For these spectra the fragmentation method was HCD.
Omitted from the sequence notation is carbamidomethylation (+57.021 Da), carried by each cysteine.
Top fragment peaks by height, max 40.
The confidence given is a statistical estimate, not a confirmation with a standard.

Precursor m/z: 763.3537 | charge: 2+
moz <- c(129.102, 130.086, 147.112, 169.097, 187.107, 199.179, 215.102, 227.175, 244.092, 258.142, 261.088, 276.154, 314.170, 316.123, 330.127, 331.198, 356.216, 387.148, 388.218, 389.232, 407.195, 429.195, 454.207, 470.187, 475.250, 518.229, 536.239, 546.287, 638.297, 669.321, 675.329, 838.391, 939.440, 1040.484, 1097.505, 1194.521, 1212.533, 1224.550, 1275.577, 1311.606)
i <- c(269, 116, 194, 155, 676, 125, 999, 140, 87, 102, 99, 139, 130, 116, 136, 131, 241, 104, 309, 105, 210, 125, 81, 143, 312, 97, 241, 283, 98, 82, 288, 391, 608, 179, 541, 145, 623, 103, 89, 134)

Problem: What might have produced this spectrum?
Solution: VDVDGTTYEASGPSK
Probability correct: 99%
Alternative assignments: none close

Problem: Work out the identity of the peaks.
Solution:
m/z 129.102: y1-H2O
m/z 130.086: y1-NH3
m/z 147.112: y1
m/z 187.107: a2
m/z 215.102: b2
m/z 314.170: b3
m/z 330.127: int DVD
m/z 331.198: y3
m/z 387.148: int DVDG
m/z 388.218: y4
m/z 429.195: b4
m/z 475.250: y5
m/z 546.287: y6
m/z 675.329: y7
m/z 838.391: y8
m/z 939.440: y9
m/z 1040.484: y10
m/z 1097.505: y11
m/z 1194.521: y12-H2O
m/z 1212.533: y12
m/z 1311.606: y13

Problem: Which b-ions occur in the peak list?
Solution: b2, b3 and b4.

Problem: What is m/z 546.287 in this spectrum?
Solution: Identity of m/z 546.287: y6 - the last 6 residues (ASGPSK), charge 1+.